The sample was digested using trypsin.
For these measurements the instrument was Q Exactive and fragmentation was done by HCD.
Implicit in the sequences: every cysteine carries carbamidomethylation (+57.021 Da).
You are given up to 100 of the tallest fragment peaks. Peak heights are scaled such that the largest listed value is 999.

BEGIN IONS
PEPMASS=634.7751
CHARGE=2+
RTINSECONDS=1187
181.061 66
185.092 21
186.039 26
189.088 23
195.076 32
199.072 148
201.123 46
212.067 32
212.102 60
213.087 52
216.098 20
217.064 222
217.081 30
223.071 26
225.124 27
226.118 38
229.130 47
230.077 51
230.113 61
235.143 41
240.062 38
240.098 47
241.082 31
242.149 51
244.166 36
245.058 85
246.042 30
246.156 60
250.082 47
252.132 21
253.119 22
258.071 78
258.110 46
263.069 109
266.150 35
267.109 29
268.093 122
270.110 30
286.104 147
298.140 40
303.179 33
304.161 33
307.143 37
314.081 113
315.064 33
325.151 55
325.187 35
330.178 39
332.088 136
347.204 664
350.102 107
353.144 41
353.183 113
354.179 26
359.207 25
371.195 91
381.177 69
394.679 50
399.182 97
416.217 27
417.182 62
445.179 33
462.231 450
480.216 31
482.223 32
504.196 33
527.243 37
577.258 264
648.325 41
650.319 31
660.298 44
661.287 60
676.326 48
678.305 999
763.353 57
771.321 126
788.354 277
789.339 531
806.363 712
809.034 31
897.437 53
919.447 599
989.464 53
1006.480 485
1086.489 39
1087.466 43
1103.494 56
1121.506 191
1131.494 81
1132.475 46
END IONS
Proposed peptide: M[Oxidation]N[Deamidated]SLQTDDTAR
Probability correct: 0.99
Mass error: +0.5 ppm
Bonds covered: 9 of 10
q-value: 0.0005
Interpreted peaks:
| m/z | ion |
|---|---|
| 246.156 | y2+ |
| 347.204 | y3+ |
| 462.231 | y4+ |
| 577.258 | y5+ |
| 678.305 | y6+ |
| 806.363 | y7+ |
| 919.447 | y8+ |
| 1006.480 | y9+ |
| 1121.506 | y10+ |
| 263.069 | b2+ |
| 350.102 | b3+ |
| 229.130 | y2-NH3+ |
| 330.178 | y3-NH3+ |
| 660.298 | y6-H2O+ |
| 788.354 | y7-H2O+ |
| 789.339 | y7-NH3+ |
| 394.679 | y7-H2O++ |
| 1103.494 | y10-H2O+ |
| 199.072 | b2-CH4SO+ |
| 245.058 | b2-H2O+ |
| 246.042 | b2-NH3+ |
| 286.104 | b3-CH4SO+ |
| 332.088 | b3-H2O+ |
| 445.179 | b4-H2O+ |
| 527.243 | b5-CH4SO+ |
| 189.088 | internal-TD-CO |
| 201.123 | internal-SL |
| 212.102 | internal-QT-H2O |
| 217.081 | internal-TD |
| 230.113 | internal-QT |
| 242.149 | internal-LQ |